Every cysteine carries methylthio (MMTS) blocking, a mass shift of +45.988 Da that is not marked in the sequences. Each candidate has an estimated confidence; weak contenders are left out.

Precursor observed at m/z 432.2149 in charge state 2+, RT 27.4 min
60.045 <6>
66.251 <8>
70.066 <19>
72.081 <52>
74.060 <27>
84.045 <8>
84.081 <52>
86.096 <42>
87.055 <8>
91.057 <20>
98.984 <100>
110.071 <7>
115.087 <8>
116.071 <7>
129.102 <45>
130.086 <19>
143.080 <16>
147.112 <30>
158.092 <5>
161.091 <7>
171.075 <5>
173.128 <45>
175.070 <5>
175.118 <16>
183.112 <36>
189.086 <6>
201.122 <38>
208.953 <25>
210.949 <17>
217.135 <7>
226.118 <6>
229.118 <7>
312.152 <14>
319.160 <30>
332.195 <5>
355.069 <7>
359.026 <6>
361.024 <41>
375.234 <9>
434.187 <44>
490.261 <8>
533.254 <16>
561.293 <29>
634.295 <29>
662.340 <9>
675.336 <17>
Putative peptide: STNADSLR
Posterior probability: 95%
Bonds covered: 5 of 7
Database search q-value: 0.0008
Source protein: Probable transcription factor HMS2 (HMS2, P47175)
Residues: 162-169
Ion assignments: 175.118 is y_1+ | 375.234 is y_3+ | 490.261 is y_4+ | 561.293 is y_5+ | 675.336 is y_6+ | 189.086 is b_2+ | 158.092 is y_1-NH3+ | 171.075 is b_2-H2O+ | 60.045 is a_1+ | 161.091 is a_2+ | 74.060 is immonium T | 86.096 is immonium L/I | 87.055 is immonium N

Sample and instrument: The sample comes from Saccharomyces cerevisiae. Sample details: material: whole cell lysate, affinity pulldown eluate; medium: YPD; time: mid-exponential phase. Digested with trypsin. MS instrument: Q Exactive.